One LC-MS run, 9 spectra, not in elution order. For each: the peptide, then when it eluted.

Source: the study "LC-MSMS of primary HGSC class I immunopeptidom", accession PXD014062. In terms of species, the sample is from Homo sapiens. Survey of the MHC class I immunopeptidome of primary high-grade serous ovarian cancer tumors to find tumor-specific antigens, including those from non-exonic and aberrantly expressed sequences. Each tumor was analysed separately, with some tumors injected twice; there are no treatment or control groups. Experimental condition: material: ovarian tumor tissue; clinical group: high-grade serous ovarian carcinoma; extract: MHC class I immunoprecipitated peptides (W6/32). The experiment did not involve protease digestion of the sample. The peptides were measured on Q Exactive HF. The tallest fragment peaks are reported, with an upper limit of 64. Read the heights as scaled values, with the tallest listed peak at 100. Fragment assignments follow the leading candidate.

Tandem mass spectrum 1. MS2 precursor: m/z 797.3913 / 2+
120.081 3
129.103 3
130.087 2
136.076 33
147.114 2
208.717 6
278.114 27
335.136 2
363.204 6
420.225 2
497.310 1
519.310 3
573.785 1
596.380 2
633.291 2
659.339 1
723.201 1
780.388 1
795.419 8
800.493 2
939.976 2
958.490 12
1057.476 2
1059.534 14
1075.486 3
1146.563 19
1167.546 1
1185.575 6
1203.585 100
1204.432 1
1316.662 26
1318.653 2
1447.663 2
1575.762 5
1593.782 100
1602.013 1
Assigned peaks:
y1 147.114
y3 363.204
y4 519.310
y6 795.419
y7 958.490
y8 1059.534
y9 1146.563
y9++ 573.785
y10 1203.585
y11 1316.662
b3 278.114
b10 1075.486
b13 1447.663
y1-H2O 129.103
y1-NH3 130.087
y10-H2O 1185.575
b10-H2O 1057.476
precursor 1593.782
imm F 120.081
imm Y 136.076
Potential peptides:
- GGYIGSTYFERCLK - firm
Eluted at 84.0 min

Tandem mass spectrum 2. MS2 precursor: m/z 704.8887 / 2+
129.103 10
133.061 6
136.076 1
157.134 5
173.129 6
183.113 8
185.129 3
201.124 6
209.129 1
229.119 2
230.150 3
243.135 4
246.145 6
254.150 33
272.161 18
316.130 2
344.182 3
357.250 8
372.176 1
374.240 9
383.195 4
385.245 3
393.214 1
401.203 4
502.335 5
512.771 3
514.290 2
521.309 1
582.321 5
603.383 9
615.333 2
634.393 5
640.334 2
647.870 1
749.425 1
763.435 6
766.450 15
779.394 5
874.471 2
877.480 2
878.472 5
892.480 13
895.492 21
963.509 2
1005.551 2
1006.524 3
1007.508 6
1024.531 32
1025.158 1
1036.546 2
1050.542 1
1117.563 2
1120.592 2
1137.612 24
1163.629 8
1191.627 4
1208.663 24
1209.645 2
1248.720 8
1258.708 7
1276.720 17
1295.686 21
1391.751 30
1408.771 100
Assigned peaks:
y1 133.061
y2 246.145
y3 374.240
y4 502.335
y5 603.383
y6 766.450
y7 895.492
y8 1024.531
y8++ 512.771
y9 1137.612
y10 1208.663
y11 1295.686
b2 201.124
b3 272.161
b4 385.245
b5 514.290
b10 1163.629
b10++ 582.321
b11 1276.720
y2-NH3 229.119
y6-NH3 749.425
y7-H2O 877.480
y7-NH3 878.472
y8-H2O 1006.524
y8-NH3 1007.508
y9-NH3 1120.592
y10-NH3 1191.627
b2-H2O 183.113
b3-H2O 254.150
b11-H2O 1258.708
a2 173.129
a4 357.250
a11 1248.720
precursor 1408.771
int(AL-CO) 157.134
int(AL) 185.129
int(TK) 230.150
int(LE) 243.135
int(LEE) 372.176
int(YTK) 393.214
int(SALE) 401.203
int(YTKK) 521.309
imm Y 136.076
Potential peptides:
- LSALEEYTKKLN - firm
Eluted at 65.5 min

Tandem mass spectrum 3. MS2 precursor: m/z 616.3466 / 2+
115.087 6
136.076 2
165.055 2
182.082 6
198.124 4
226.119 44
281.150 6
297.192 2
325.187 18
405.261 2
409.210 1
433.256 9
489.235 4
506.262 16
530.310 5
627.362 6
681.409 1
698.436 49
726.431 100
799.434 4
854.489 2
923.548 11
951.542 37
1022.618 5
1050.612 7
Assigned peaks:
y1 182.082
y2 281.150
y3 409.210
y4 506.262
y7 799.434
b3 433.256
b4 530.310
b5 627.362
b6 726.431
b8 951.542
b9 1050.612
y4-NH3 489.235
a3 405.261
a6 698.436
a8 923.548
a9 1022.618
int(PQ-CO) 198.124
int(PQ) 226.119
int(VPQ) 325.187
imm Y 136.076
Potential peptides:
- RLYPPVPQVY - firm
Eluted at 74.6 min

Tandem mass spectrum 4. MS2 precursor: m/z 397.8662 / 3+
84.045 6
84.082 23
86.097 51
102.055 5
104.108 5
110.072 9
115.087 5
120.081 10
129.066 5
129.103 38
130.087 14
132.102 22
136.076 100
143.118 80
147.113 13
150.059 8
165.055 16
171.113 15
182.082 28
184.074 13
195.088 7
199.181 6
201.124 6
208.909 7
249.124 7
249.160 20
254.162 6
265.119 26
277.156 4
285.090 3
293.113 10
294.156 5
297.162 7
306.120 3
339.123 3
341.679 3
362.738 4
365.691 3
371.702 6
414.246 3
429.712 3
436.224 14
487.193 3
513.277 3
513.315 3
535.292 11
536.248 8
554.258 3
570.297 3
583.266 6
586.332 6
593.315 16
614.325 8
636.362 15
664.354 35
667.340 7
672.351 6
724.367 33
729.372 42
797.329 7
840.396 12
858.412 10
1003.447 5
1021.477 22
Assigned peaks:
y1 147.113
y4 436.224
y5 535.292
y6 672.351
y7 729.372
y8 858.412
y8++ 429.712
y9 1021.477
b2 171.113
y1-H2O 129.103
y1-NH3 130.087
y8-H2O 840.396
a2 143.118
int(GH) 195.088
int(YE-CO) 265.119
int(YE) 293.113
int(GHV) 294.156
int(YEGH) 487.193
imm E-H2O 84.045
imm K-NH3 84.082
imm E 102.055
imm H 110.072
imm Y 136.076
Potential peptides:
- AVYEGHVSCVK - firm
Eluted at 33.1 min

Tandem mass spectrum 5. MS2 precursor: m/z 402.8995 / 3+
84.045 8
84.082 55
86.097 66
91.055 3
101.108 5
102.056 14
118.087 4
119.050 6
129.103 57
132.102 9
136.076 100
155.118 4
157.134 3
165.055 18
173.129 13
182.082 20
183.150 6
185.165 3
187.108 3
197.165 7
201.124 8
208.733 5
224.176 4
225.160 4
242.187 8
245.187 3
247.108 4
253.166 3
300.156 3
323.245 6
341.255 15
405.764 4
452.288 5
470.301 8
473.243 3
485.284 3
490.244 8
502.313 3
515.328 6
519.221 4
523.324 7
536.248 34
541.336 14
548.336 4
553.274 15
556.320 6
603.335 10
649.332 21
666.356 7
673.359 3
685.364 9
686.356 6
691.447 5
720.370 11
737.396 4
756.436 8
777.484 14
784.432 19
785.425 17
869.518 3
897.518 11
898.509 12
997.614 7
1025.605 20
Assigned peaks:
y1 182.082
y4 553.274
y5 666.356
y6 737.396
b2 242.187
b3 341.255
b4 470.301
b5 541.336
b7++ 405.764
b9 1025.605
y4-NH3 536.248
y5-NH3 649.332
y6-NH3 720.370
b2-H2O 224.176
b2-NH3 225.160
b3-H2O 323.245
b4-H2O 452.288
b5-H2O 523.324
a1 101.108
a9 997.614
int(VEA) 300.156
int(IRTN) 485.284
imm E-H2O 84.045
imm K-NH3 84.082
imm L/I 86.097
imm E 102.056
imm Y 136.076
Potential peptides:
- KLVEAIRTNY - firm
Eluted at 49.4 min

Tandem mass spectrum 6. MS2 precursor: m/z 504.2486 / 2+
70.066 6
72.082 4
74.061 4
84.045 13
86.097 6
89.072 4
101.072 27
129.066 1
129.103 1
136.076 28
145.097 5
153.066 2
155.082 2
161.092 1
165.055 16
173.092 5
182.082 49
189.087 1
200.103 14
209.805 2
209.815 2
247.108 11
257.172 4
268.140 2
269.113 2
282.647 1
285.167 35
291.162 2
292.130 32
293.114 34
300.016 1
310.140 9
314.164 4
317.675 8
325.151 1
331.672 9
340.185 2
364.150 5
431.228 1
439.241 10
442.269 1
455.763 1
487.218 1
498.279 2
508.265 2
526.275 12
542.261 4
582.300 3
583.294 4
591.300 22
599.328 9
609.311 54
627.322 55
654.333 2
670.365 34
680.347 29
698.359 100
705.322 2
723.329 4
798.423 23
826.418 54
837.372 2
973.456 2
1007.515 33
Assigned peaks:
y1 182.082
y2 310.140
y7 723.329
b2 285.167
b4 439.241
b5 526.275
b6 627.322
b6++ 314.164
b7 698.359
b8 826.418
y2-H2O 292.130
y2-NH3 293.114
y3-NH3 364.150
y7-H2O 705.322
b2-NH3 268.140
b5-H2O 508.265
b6-H2O 609.311
b7-H2O 680.347
a2 257.172
a5 498.279
a6 599.328
a7 670.365
a8 798.423
int(TA-CO) 145.097
int(PG) 155.082
int(ST-CO) 161.092
int(TA) 173.092
int(ST) 189.087
int(AQ) 200.103
int(PGSTAQ) 542.261
imm P 70.066
imm T 74.061
imm Q-NH3 84.045
imm Q 101.072
imm Y 136.076
Potential peptides:
- RQPGSTAQY - firm
Eluted at 19.0 min

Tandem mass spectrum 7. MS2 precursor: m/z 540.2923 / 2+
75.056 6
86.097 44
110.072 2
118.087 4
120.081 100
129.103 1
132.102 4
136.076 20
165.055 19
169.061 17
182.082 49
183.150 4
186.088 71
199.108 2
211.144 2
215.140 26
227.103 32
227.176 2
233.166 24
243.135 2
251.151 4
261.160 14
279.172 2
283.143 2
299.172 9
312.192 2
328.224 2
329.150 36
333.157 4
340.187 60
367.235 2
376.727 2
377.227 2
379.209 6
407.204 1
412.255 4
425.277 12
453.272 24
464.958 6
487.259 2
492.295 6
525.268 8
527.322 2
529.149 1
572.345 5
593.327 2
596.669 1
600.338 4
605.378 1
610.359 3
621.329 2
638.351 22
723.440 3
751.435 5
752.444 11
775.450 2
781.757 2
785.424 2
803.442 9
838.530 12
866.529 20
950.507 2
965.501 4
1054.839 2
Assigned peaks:
y1 182.082
y2 329.150
b2 186.088
b3 299.172
b5 525.268
b6 638.351
b7 751.435
b2-NH3 169.061
b6-NH3 621.329
a6 610.359
a7 723.440
int(IP-CO) 183.150
int(PE-CO) 199.108
int(IP) 211.144
int(EI-CO) 215.140
int(PE) 227.103
int(II) 227.176
int(IF-CO) 233.166
int(EI) 243.135
int(IF) 261.160
int(IPE) 340.187
int(IPEI) 453.272
int(PEIIF) 600.338
imm L/I 86.097
imm F 120.081
imm Y 136.076
Potential peptides:
- GQIPEIIFY - good
- GQIPELIFY - speculative
The I/L forms fit the peaks equally well.
Eluted at 108.1 min

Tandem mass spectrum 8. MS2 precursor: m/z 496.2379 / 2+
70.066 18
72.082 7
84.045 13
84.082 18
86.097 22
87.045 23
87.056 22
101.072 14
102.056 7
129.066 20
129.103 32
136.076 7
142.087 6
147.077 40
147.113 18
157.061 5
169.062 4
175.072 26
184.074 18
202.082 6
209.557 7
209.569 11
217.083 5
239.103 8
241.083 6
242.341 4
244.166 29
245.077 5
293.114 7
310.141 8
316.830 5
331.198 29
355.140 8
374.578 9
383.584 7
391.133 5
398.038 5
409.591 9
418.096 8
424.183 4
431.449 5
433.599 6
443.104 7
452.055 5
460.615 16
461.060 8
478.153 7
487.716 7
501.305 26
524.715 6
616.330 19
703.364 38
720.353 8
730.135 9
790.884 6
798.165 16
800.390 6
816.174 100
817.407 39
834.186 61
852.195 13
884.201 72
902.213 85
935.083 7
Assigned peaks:
y1 147.113
y2 244.166
y3 331.198
y5 501.305
y6 616.330
y7 703.364
y8 817.407
b2 175.072
y1-H2O 129.103
b2-H2O 157.061
a2 147.077
imm P 70.066
imm K-NH3 84.082
imm L/I 86.097
imm N 87.056
Potential peptides:
- SSNSDGISPK - firm
Eluted at 15.8 min

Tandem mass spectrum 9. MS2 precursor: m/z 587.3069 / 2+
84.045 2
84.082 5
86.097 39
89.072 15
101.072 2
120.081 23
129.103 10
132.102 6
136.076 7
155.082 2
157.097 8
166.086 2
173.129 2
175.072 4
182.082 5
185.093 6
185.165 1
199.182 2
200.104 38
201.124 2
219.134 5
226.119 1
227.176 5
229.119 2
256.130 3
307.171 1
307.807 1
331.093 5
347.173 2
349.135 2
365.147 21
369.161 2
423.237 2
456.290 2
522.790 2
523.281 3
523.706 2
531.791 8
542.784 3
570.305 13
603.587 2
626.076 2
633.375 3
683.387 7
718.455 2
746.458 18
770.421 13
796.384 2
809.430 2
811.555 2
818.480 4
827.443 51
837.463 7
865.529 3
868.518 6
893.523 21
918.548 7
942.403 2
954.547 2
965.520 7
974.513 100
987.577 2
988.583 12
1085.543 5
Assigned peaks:
y1 166.086
y3 423.237
y4 570.305
y5 683.387
y6 770.421
y7 827.443
y8 974.513
b2 200.104
b3 347.173
y7-H2O 809.430
y9-NH3 1085.543
y9-H2O++ 542.784
int(SI-CO) 173.129
int(SI) 201.124
imm Q-NH3 84.045
imm L/I 86.097
imm Q 101.072
imm F 120.081
Potential peptides:
- AQFGSIFRTF - firm
Eluted at 102.8 min